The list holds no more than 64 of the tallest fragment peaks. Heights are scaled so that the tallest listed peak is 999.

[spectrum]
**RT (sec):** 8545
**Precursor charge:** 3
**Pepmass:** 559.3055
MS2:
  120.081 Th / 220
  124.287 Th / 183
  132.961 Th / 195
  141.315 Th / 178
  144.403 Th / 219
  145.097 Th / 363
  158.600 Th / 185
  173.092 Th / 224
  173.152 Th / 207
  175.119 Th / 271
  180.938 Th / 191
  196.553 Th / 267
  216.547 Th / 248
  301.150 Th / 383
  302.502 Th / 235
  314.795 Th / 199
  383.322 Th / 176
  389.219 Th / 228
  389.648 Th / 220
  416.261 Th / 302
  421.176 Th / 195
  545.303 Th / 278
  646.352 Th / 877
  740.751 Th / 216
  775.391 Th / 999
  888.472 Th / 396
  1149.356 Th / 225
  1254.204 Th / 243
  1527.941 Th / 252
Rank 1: TAQFIQVIETELQR, 99%
Modifications: none
Formula: C74H122N20O24
Calculated mass: 1674.8941 Da
Error: +0.3 ppm
Share of listed intensity explained: 54%
Bond coverage: 8 of 13
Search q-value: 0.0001
Protein match: phosphoethanolamine N-methyltransferase (pmt, A0A671VYI3)
Taxon: Sparus aurata
Observed mass: 1674.895 Da
Residues the ladder does not order: T1-A2, F4-V7, L12-Q13
Peak labels:
  120.081 imm F
  145.097 a2
  173.092 b2
  175.119 y1
  301.150 b3
  389.219 internal QFI
  416.261 y3
  545.303 y4
  646.352 y5
  775.391 y6
  888.472 y7

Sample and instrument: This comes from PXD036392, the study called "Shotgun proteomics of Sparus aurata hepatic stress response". In terms of species, the sample is from Sparus aurata. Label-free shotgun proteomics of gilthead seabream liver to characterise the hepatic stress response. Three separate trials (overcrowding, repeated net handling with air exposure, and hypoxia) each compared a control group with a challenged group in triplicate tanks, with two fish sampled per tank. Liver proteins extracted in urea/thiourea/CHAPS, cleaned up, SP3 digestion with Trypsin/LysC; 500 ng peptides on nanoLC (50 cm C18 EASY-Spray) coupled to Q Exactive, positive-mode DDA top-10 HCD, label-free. Sample conditions: material: liver; trial: net handling; time: 45 days. Protease used: trypsin. Instrument used: Q Exactive.